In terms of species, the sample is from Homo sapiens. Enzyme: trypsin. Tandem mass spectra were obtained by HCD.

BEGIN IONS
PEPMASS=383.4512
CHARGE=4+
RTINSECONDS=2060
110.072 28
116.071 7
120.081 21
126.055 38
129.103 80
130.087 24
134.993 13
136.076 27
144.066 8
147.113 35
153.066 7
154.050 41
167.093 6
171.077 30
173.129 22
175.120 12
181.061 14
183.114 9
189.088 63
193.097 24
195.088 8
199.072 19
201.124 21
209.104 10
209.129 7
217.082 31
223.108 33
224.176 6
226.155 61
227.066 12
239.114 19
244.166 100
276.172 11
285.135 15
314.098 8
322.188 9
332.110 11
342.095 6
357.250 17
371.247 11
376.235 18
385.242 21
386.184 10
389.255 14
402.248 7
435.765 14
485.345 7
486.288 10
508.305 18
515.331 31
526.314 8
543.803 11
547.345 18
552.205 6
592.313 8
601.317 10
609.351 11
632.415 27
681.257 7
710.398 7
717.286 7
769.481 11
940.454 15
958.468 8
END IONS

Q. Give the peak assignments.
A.
Imm-H 110.072
Imm-F 120.081
y1-18 129.103
y1-17 130.087
y1 147.113
a2 173.129
b2-18 183.114
b2 201.124
y2-18 226.155
y2 244.166
internal SED-18 314.098
internal SED 332.110
y3 357.250
y6^2 385.242
internal THF 386.184
internal FKL 389.255
y7^2 435.765
y4 485.345
y8^2 486.288
internal HFKL 526.314
y9^2 543.803
y10-18^2 592.313
y10^2 601.317
y5 632.415
y6 769.481

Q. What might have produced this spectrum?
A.
* LSEDDTTHFKLPK	high, 99%

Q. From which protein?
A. Dynein axonemal heavy chain 14 (DNAH14, Q0VDD8), residues 403 to 415.

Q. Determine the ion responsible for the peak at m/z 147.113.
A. m/z 147.113 is labelled y1, which refers to the last residue (K), charge 1+.

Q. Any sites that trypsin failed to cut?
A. The peptide has 1, after K10.